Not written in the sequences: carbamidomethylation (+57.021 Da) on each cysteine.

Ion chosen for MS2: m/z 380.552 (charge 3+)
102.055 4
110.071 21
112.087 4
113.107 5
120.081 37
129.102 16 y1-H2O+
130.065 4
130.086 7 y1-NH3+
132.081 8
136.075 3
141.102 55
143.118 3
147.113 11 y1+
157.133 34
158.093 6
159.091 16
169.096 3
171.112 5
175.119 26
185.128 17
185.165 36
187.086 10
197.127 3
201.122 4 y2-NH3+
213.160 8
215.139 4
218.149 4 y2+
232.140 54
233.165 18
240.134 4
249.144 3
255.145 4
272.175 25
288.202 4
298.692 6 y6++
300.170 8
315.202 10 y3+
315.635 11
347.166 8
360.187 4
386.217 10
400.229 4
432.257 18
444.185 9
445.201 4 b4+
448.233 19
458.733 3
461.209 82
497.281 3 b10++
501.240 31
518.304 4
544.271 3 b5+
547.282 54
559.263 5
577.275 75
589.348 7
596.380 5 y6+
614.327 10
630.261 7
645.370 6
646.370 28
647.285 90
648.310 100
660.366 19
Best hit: NKDSVPLAPAK - good, 90%
Chemical formula: C50H86N14O16
Calculated monoisotopic mass: 1138.6346 Da
Cleavages seen: 5 of 10
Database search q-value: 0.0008
Precursor neutral mass: 1138.634 Da
Residues the ladder does not order: N1-S4, P6-A8

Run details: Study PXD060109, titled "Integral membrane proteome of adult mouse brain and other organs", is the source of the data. Sampled organism(s): Mus musculus. The digest was prepared with trypsin.